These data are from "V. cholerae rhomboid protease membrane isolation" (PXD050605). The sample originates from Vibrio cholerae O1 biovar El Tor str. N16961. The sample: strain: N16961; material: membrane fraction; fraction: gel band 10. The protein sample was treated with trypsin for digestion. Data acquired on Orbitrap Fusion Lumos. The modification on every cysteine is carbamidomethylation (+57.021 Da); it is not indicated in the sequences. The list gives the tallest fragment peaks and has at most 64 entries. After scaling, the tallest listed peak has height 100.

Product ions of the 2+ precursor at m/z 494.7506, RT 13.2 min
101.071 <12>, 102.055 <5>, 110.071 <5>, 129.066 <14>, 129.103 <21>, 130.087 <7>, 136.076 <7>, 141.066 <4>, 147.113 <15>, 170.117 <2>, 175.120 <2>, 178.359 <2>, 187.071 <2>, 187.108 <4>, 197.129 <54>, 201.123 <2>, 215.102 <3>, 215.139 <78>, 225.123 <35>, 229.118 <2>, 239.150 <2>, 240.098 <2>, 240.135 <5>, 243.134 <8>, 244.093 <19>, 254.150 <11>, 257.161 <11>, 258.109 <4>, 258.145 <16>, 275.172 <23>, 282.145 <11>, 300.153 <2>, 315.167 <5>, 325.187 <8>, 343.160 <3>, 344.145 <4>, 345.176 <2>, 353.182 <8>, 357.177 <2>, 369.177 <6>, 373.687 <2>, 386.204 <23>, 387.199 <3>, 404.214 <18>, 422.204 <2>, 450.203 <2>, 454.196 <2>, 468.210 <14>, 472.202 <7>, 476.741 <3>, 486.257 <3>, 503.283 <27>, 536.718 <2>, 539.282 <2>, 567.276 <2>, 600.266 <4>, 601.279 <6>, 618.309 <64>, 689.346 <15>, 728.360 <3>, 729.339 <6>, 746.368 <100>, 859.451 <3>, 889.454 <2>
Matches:
#1 ELGADVEQK - almost certain, 99%
Modifications: none | Elemental formula: C41H69N11O17 | Mass error: -0.6 ppm | Protein: Ubiquinone biosynthesis accessory factor UbiK (ubiK, Q9KVI3) | Residues: 24-32 | Observed mass: 987.487 Da | Order not shown by the fragments: none
Peak annotations: 746.37 is y7, 215.14 is a2, 618.31 is y5, 225.12 is b2-H2O, 503.28 is y4, 275.17 is y2, 386.20 is y3-H2O, 129.10 is y1-H2O, 244.09 is int. GAD, 404.21 is y3, 258.15 is y2-NH3, 147.11 is y1, 689.35 is y6, 468.21 is b5-H2O, 129.07 is int. GA, 101.07 is imm(Q), 282.15 is b3-H2O, 257.16 is y2-H2O, 243.13 is b2, 353.18 is b4-H2O, 472.20 is int. DVEQ, 130.09 is y1-NH3, 601.28 is y5-NH3, 729.34 is y7-NH3, 102.06 is a1, 258.11 is int. EQ, 187.11 is int. DV-CO, 344.15 is int. DVE, 486.26 is y4-NH3, 343.16 is int. GADV, 859.45 is y8, 215.10 is int. DV, 728.36 is y7-H2O, 357.18 is int. VEQ, 240.10 is int. EQ-H2O, 567.28 is b6-H2O, 229.12 is int. VE, 187.07 is int. AD, 345.18 is y6^2+, 373.69 is y7^2+, 300.15 is b3, 201.12 is int. VE-CO